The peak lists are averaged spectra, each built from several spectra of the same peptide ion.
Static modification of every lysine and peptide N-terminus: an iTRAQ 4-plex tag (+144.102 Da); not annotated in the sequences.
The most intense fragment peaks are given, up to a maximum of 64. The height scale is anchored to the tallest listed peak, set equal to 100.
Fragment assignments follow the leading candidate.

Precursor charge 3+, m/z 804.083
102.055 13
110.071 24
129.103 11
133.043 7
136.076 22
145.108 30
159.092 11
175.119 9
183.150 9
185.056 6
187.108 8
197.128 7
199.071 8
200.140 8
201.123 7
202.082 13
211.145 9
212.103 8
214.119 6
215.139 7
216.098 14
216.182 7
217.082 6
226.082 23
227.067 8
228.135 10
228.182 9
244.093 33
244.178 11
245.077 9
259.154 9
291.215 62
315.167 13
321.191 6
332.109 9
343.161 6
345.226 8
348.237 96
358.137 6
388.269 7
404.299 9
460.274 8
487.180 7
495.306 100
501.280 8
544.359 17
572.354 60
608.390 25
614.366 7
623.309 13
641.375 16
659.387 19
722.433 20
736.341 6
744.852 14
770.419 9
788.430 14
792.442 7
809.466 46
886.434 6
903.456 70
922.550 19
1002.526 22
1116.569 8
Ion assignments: 291.215 = y1 | 348.237 = y2 | 495.306 = y3 | 608.390 = y4 | 722.433 = y5 | 809.466 = y6 | 922.550 = y7 | 244.178 = b1 | 345.226 = b2 | 572.354 = b4 | 659.387 = b5 | 788.430 = b6 | 903.456 = b7 | 1002.526 = b8 | 1116.569 = b9 | 792.442 = y6-NH3 | 641.375 = b5-H2O | 770.419 = b6-H2O | 886.434 = b7-NH3 | 216.182 = a1 | 544.359 = a4 | 199.071 = int SE-H2O | 200.140 = int NL-CO | 201.123 = int LS | 202.082 = int SN | 214.119 = int VN | 216.098 = int TN | 217.082 = int SE | 226.082 = int NE-H2O | 227.067 = int ED-H2O | 228.135 = int NL | 244.093 = int NE | 245.077 = int ED | 315.167 = int NLS | 332.109 = int SED | 343.161 = int VNE | 358.137 = int NEN | 487.180 = int NENE | 102.055 = E immonium | 145.108 = intact tag
Proposed peptides: {"VTNLSEDVNENELSNLFGK": "99%"}
Calculated mass: 2409.2267 Da; Matched intensity: 79%; Cleavages seen: 15 of 18

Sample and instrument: organism=Plasmodium falciparum. The experiment used HCD for fragmentation.